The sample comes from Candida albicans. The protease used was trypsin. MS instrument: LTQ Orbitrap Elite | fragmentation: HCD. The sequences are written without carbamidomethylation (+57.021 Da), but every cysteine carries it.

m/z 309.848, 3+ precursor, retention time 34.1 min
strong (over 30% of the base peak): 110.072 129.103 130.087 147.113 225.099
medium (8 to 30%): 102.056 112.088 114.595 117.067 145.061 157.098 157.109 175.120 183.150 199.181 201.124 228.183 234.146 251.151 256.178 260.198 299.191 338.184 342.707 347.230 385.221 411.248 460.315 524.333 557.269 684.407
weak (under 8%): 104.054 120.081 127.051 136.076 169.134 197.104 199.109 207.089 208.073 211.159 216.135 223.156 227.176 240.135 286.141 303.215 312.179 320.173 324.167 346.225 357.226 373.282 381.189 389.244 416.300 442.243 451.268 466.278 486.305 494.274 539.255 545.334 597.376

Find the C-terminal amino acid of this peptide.
K, lysine.

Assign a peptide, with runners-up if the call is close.
SGVSHLLSK - high, 99%

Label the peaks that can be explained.
mz,ion
147.11,y1
234.15,y2
347.23,y3
460.32,y4
597.38,y5
299.19,y5²⁺
684.41,y6
342.71,y6²⁺
145.06,b2
129.10,y1-H2O
130.09,y1-NH3
127.05,b2-H2O
117.07,a2
216.14,a3
320.17,int. SHL-H2O
324.17,int. VSH
338.18,int. SHL
381.19,int. GVSH
451.27,int. SHLL
110.07,imm(H)

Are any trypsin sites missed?
None were missed.